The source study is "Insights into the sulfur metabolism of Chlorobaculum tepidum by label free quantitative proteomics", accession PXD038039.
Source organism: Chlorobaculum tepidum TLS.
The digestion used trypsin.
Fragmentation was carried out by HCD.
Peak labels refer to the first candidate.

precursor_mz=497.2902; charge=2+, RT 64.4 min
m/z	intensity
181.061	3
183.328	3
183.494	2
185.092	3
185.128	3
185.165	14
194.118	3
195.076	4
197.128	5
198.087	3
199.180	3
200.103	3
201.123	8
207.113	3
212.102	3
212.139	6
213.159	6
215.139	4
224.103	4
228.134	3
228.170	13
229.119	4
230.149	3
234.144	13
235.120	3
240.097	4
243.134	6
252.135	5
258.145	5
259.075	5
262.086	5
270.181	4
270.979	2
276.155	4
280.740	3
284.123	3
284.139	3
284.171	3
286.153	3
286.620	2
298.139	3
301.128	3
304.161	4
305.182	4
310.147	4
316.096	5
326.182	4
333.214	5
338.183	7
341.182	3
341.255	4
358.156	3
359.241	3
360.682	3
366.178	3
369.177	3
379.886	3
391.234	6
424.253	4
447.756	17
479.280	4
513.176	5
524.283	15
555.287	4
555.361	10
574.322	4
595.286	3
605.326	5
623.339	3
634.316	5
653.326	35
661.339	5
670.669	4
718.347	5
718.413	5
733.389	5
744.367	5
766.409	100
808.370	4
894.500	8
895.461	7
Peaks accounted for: y2 +YR = 338.183, y4 +SV = 524.283, y5 +E = 653.326, y6 +I = 766.409, y7 +K = 894.500, y7(2+) = 447.756, b2 +VK = 228.170, b3 +I = 341.255
Proposed peptides: {"VKIESVYR": "99%"}
PTMs: none | Monoisotopic mass: 992.5655 Da | Matched intensity: 39% | Cleavages seen: 5 of 7 | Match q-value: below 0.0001 | Protein: Probable endolytic peptidoglycan transglycosylase RlpA (rlpA-2, Q8KA94) | Protein positions: 162-169 | Observed mass: 992.566 Da | Residues whose order the peaks leave open: S5-V6, Y7-R8